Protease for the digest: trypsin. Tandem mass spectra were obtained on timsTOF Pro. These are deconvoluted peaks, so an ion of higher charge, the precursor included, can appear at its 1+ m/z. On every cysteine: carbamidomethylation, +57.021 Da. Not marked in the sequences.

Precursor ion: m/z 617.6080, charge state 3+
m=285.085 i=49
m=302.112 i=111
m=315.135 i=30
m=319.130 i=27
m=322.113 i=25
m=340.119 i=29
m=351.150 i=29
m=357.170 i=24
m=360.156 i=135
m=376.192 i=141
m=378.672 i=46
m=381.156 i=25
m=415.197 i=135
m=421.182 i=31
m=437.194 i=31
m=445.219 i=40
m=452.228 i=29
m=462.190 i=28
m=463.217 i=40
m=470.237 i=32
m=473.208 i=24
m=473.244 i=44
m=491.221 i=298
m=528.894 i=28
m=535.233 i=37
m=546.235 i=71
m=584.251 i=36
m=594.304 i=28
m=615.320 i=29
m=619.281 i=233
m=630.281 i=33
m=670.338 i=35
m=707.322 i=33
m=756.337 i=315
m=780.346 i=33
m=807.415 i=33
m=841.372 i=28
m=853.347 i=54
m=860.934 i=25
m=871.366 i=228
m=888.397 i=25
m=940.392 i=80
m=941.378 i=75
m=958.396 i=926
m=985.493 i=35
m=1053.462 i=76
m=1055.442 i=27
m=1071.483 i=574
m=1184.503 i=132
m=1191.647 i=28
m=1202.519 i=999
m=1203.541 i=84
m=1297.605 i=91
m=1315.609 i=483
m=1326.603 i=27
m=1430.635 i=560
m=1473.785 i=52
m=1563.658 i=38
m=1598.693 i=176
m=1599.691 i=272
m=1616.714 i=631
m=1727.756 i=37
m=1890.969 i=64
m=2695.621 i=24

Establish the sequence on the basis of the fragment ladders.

Precursor record: m/z 617.6080 | charge 3+ | neutral mass 1849.802 Da.

Series: y; read from: C-terminus; start: water plus a proton (19.018):
y ion 376.192: +357.174 = an unread stretch
y ion 491.221: +115.029 = a gap consistent with D
y ion 619.281: +128.060 = Q
y ion 756.337: +137.056 = H
y ion 871.366: +115.029 = a gap consistent with D
y ion 958.396: +87.030 = S
y ion 1071.483: +113.087 = L/I
y ion 1202.519: +131.036 = M
y ion 1315.609: +113.090 = L/I
y ion 1430.635: +115.026 = D
y ion 1616.714: +186.079 = W
From the final y ion to the whole peptide (MH+): 234.10 = a mass that would fit A + Y, or F + S, or H + P

b series, read from the N-terminus, beginning at a proton (1.007):
b ion 421.182: +420.175 = an unread stretch
b ion 780.346: +359.164 = an unread stretch

Result: (234.10 Da)WDLMLS(115.029 Da)HQ(115.029 Da)(357.174 Da), incomplete where a mass is shown. L is written for L/I.

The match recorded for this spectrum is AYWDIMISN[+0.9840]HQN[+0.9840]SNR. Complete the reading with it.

Gap 234.10 -> AY (234.100)
Gap 115.029 -> N[+0.9840] (115.027)
Gap 115.029 -> N[+0.9840] (115.027)
Gap 357.174 -> SNR (357.176)
Total: 1849.805 Da calculated, 1849.802 Da from the precursor.

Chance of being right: 95%
Fragment matches:
376.192  y3 +SNR
491.221  y4 +N[+0.9840]
619.281  y5 +Q
756.337  y6 +H
378.672  y6++
871.366  y7 +N[+0.9840]
958.396  y8 +S
1071.483  y9 +I
1202.519  y10 +M
1315.609  y11 +I
1430.635  y12 +D
1616.714  y13 +W
421.182  b3 +AYW
780.346  b6 +DIM
473.208  y4-H2O
853.347  y7-H2O
940.392  y8-H2O
941.378  y8-NH3
1053.462  y9-H2O
1184.503  y10-H2O
1297.605  y11-H2O
1598.693  y13-H2O
1599.691  y13-NH3
302.112  internal WD
360.156  internal DIM
415.197  internal WDI
473.244  internal DIMI
546.235  internal WDIM